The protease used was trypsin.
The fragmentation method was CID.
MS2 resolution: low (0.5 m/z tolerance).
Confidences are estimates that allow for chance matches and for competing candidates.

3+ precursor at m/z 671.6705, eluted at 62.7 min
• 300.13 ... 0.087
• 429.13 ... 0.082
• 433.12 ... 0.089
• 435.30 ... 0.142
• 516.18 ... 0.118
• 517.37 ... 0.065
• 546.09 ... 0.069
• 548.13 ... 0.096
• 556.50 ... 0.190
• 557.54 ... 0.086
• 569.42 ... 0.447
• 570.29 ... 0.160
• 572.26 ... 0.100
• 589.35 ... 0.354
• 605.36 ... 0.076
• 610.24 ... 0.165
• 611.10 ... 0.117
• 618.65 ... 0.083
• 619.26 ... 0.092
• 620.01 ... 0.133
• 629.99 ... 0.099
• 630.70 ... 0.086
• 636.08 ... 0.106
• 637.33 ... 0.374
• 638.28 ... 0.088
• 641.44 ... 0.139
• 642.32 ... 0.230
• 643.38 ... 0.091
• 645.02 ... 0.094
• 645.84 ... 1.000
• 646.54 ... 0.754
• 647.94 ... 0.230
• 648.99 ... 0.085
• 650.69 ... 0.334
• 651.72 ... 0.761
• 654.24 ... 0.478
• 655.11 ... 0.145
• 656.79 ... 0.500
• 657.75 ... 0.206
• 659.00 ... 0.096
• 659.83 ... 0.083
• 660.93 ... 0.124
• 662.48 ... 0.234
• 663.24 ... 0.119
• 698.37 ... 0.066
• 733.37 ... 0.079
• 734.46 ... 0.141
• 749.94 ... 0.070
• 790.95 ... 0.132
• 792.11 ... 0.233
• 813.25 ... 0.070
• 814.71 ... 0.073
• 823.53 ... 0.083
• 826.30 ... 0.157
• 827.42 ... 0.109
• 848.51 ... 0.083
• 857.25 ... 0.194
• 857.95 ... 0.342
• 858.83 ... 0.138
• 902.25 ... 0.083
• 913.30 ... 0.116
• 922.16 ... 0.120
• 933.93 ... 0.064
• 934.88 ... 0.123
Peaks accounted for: 792.11 = y14(2+), 556.50 = y10(2+), 435.30 = y8(2+), 734.46 = y13(2+), 790.95 = b13(2+), 922.16 = y16(2+), 548.13 = y5, 433.12 = y4, 300.13 = b2, 733.37 = b12(2+), 546.09 = b4, 933.93 = b16(2+)
Possible identities:
1. (+57.02)-LEMDLKDLEAHIDTANK: 75%
2. LE(+57.02)MDLKDLEAHIDTANK: 10%
The site of the modification is ambiguous.